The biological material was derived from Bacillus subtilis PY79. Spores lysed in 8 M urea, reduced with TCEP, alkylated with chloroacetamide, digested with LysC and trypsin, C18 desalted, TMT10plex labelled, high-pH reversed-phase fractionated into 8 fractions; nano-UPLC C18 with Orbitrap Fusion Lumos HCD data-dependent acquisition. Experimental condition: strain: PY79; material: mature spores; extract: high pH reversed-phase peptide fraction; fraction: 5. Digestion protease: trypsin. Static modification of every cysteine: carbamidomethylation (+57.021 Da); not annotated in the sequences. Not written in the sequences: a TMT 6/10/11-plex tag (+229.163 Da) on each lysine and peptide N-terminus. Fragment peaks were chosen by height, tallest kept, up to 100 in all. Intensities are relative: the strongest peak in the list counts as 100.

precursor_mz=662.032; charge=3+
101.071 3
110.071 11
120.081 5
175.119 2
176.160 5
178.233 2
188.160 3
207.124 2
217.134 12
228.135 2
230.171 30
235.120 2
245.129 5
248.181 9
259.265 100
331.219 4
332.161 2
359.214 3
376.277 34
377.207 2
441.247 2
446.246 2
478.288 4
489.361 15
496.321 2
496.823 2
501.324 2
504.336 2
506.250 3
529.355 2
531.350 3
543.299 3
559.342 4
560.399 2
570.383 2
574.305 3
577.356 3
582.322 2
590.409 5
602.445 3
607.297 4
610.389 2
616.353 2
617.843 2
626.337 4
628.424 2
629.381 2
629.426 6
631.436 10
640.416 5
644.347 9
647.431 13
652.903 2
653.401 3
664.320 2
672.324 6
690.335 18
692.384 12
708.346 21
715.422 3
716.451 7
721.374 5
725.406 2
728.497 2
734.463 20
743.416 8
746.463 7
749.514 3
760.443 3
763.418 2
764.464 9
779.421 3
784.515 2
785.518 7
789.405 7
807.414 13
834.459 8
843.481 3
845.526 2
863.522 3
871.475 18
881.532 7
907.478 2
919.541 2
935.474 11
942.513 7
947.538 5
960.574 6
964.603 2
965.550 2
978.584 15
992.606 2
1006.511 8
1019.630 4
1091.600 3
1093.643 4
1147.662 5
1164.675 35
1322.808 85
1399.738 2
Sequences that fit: {"M(+15.99)ETTVQAPFSGTIK": "confident"}
Mods: oxidation on M1; Formula: C82[13C]8H148N18[15N]2O27S; Share of listed intensity explained: 40%; Bonds covered: 13 of 13; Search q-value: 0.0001; Source protein: Pyruvate carboxylase (pyc, Q9KWU4); Organism: Bacillus subtilis; Neutral mass: 1983.074 Da; Residues whose order the peaks leave open: none
Labelled peaks:
101.07  Q immonium
120.08  F immonium
230.17  intact tag
332.16  internal PFS
376.28  y1
377.21  b1
489.36  y2
506.25  b2
543.30  b3-CH4SO
590.41  y3
607.30  b3
629.43  y4-H2O
644.35  b4-CH4SO
647.43  y4
690.34  b4-H2O
708.35  b4
716.45  y5-H2O
734.46  y5
743.42  b5-CH4SO
779.42  a5
789.41  b5-H2O
807.41  b5
863.52  y6-H2O
871.48  b6-CH4SO
881.53  y6
907.48  a6
935.47  b6
942.51  b7-CH4SO
960.57  y7-H2O
978.58  y7
1006.51  b7
Probable co-eluting peptide: ESQFLLK, charge 2, m/z 661.91; its peaks: b2 446.25, b3 574.31, y3 602.45, b4 721.37, y4 749.51, b5 834.46, b6 947.54, y6 964.60